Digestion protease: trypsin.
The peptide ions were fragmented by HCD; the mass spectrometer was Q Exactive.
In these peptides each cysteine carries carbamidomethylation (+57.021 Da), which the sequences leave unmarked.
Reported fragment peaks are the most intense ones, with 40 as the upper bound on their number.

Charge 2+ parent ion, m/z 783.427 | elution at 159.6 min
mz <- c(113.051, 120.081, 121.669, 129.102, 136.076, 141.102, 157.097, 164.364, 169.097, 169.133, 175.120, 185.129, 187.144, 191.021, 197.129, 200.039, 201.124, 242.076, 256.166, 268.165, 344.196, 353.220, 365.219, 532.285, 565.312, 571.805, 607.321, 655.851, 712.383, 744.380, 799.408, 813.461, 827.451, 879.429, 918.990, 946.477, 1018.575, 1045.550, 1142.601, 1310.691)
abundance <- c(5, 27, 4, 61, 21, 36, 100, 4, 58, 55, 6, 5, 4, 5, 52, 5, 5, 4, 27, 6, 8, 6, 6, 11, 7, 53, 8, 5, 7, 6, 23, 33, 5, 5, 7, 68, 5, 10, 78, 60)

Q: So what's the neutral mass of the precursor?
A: Multiplying (m/z − 1.00728) by 2 gives a neutral mass of 1564.839 Da.

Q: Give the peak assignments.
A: y1 +R at 175.120, y4 +YLN at 565.312, y5 +F at 712.383, y6 +S at 799.408, y7 +F at 946.477, y8 +V at 1045.550, y9 +P at 1142.601, y9^2 at 571.805, y10^2 +A at 607.321, y11 +P at 1310.691, y11^2 at 655.851, b1 +(carb)-L at 157.097, b2 +V at 256.166, b3 +P at 353.220, a1 at 129.102, internal PA-28 at 141.102, internal PA at 169.097, internal VP-28 at 169.133, internal VP at 197.129, internal VPA at 268.165, internal PVF at 344.196, internal VPAP at 365.219, imm. F at 120.081, imm. Y at 136.076

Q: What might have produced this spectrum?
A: (carb)-LVPAPVFSFYLNR
Reliability: 90%

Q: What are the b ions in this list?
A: b1, b2 and b3.

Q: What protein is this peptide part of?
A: Peptidase A1 domain-containing protein (NEMVEDRAFT_v1g81470, A7RH56), residues 184 to 196.